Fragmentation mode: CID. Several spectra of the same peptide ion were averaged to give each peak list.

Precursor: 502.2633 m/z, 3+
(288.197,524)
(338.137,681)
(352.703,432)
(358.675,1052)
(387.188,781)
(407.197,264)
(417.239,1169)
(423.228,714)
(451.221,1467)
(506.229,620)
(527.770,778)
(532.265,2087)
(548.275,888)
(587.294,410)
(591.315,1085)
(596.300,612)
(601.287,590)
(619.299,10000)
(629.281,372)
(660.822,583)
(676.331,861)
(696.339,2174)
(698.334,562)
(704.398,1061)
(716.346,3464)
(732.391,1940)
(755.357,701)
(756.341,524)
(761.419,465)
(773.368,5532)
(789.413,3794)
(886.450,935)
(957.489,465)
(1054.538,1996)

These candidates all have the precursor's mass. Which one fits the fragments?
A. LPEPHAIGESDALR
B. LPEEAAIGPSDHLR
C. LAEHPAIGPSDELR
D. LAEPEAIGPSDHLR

LAEHPAIGPSDELR, listed as C.

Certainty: near certain
Assigned peaks: y2 (288.197) | internal AEH (338.137) | y6²⁺ (358.675) | y7²⁺ (387.188) | y3 (417.239) | a4 (423.228) | b4 (451.221) | y10²⁺ (527.770) | y4 (532.265) | b5 (548.275) | y11-H2O²⁺ (587.294) | y11²⁺ (596.300) | y12²⁺ (660.822) | y13²⁺ (696.339) | y6-H2O (698.334) | a7 (704.398) | y6 (716.346) | b7 (732.391) | y7-H2O (755.357) | y7-NH3 (756.341) | a8 (761.419) | y7 (773.368) | b8 (789.413) | y9 (957.489) | y10 (1054.538)